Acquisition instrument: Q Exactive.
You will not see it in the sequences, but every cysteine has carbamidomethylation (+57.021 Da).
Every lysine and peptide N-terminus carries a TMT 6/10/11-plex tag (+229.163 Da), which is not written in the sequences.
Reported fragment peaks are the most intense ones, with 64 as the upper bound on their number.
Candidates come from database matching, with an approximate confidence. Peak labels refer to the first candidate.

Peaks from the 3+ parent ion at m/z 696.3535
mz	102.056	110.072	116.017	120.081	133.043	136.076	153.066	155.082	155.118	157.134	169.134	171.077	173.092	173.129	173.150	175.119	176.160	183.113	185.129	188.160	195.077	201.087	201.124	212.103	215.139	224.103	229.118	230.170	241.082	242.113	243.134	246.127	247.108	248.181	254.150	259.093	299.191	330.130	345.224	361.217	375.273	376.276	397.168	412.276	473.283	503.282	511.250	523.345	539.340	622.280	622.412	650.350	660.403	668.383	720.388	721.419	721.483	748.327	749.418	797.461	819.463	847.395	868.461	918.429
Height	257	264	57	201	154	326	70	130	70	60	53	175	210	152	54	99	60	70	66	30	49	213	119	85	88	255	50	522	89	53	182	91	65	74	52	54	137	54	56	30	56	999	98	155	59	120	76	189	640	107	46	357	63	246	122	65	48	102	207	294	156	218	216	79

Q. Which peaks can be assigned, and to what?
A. [(376.276, "y_1"), (539.340, "y_2"), (668.383, "y_3"), (868.461, "y_5"), (748.327, "b_4"), (847.395, "b_5"), (918.429, "b_6"), (503.282, "b_3-H3PO4"), (650.350, "b_4-H3PO4"), (749.418, "b_5-H3PO4"), (330.130, "internal AEE"), (102.056, "imm E"), (120.081, "imm F"), (136.076, "imm Y"), (230.170, "cleaved tag")]

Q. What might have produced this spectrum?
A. GFS[+79.9663]FVATSIAEEYK, probability 0.99

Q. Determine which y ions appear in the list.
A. y1, y2, y3 and y5.

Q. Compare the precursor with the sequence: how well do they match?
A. With a calculated m/z of 696.3549, the error comes to -2.1 ppm.

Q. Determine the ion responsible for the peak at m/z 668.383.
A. The m/z 668.383 peak is y_3, meaning the last 3 residues (EYK), charge 1+.

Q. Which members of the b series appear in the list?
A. b4, b5 and b6.